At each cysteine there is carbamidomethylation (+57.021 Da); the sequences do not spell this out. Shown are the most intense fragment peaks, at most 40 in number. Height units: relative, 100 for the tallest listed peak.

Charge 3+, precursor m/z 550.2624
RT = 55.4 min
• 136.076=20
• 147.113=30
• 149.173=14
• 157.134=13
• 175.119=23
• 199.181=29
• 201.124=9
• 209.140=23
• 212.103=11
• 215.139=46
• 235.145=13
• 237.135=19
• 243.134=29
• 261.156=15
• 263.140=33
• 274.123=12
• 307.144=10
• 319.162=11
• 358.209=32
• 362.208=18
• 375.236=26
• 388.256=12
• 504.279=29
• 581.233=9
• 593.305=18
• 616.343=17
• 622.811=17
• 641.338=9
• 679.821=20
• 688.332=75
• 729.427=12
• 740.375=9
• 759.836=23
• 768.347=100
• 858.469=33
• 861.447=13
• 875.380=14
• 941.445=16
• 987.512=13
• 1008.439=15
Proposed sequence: LCMFRGENHELSR
Chance of being right: 99%
Chemical formula: C68H109N23O21S2
Precursor mass error: +2.7 ppm
Intensity explained: 54%
Bond coverage: 8 of 12
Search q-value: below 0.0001
From protein: Peptidase, S9A/B/C family, catalytic domain protein (dap2, D5RCG9)
Species: Fusobacterium nucleatum
Measured neutral mass: 1647.765 Da
Order not fixed by the main ion series: F4-R5, G6-N8, L11-S12
Assigned peaks: 175.119 [y1], 375.236 [y3], 504.279 [y4], 641.338 [y5], 941.445 [y8], 622.811 [y10++], 688.332 [y11++], 768.347 [y12++], 274.123 [b2], 1008.439 [b8], 358.209 [y3-NH3], 679.821 [y11-NH3++], 759.836 [y12-NH3++], 201.124 [int LS], 215.139 [int EL-CO], 243.134 [int EL]

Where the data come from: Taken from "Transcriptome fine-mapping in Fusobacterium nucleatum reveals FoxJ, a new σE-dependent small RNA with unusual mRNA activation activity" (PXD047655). The biological source of the sample is Fusobacterium nucleatum subsp. nucleatum ATCC 23726. Sample conditions: strain: ATCC 23726; material: cells; genome: NZ_CP028109.1. The enzyme used for digestion was trypsin. Note that the data were acquired on Orbitrap Fusion with HCD fragmentation.